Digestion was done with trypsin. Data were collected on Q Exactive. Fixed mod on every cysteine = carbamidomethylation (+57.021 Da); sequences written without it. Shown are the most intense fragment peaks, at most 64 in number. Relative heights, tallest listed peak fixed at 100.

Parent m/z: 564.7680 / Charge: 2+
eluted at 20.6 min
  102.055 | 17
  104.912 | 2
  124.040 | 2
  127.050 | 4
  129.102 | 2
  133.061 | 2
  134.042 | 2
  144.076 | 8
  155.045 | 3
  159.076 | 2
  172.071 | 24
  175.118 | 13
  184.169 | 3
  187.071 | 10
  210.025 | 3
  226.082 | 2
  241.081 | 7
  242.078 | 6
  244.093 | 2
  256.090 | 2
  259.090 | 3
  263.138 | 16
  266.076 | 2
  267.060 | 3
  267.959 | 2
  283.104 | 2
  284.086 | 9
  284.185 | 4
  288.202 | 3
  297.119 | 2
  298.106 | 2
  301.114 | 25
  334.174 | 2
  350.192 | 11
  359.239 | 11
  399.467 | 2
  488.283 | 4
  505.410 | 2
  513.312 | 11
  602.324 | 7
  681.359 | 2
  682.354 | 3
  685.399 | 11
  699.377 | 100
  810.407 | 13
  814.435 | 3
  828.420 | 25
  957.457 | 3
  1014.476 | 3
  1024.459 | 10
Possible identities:
#1 NGEEPNEALR - 99%
Modifications: none
Bonds covered: 9 of 9
Observed mass: 1127.521 Da
Order taken from the database: none
Peak identities:
| m/z | ion |
|---|---|
| 175.118 | y1 |
| 288.202 | y2 |
| 359.239 | y3 |
| 488.283 | y4 |
| 602.324 | y5 |
| 699.377 | y6 |
| 350.192 | y6^2 |
| 828.420 | y7 |
| 957.457 | y8 |
| 1014.476 | y9 |
| 172.071 | b2 |
| 301.114 | b3 |
| 681.359 | y6-H2O |
| 682.354 | y6-NH3 |
| 810.407 | y7-H2O |
| 155.045 | b2-NH3 |
| 283.104 | b3-H2O |
| 284.086 | b3-NH3 |
| 144.076 | a2 |
| 159.076 | int GE-CO |
| 187.071 | int GE |
| 226.082 | int NE-H2O |
| 241.081 | int EE-H2O |
| 244.093 | int NE |
| 259.090 | int EE |
| 102.055 | immonium E |